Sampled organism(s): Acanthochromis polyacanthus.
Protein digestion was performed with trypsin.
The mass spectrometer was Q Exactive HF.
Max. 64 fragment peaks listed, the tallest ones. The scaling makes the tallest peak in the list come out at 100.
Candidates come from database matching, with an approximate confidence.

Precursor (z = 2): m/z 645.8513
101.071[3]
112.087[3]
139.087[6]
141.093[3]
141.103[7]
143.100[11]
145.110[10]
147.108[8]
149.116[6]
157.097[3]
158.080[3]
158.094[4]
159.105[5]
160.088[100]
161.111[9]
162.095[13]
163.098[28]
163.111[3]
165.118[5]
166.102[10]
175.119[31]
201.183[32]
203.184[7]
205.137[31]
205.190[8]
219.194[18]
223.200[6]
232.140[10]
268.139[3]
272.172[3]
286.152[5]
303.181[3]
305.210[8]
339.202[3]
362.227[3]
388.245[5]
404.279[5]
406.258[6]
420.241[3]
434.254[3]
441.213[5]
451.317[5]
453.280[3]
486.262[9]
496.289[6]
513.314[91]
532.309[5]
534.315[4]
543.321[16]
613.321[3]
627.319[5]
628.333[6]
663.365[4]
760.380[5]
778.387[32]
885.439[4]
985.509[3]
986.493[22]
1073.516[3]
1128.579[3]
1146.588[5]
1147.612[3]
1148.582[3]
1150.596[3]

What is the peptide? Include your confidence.
#1 [iTRAQ8plex]-TQEDPLQR (0.99)

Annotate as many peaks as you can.
513.314 = y4+ | 778.387 = b4+ | 175.119 = y1+ | 305.210 = tag ion | 496.289 = y4-NH3+ | 628.333 = y5+ | 406.258 = b1+ | 286.152 = y2-NH3+ | 760.380 = b4-H2O+ | 158.094 = y1-NH3+ | 885.439 = y7+ | 663.365 = b3+ | 534.315 = b2+ | 112.087 = imm(R-NH3) | 101.071 = imm(Q) | 339.202 = int(PLQ) | 303.181 = y2+

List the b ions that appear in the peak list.
b1, b2, b3 and b4.

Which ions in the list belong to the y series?
y1, y2, y4, y5 and y7.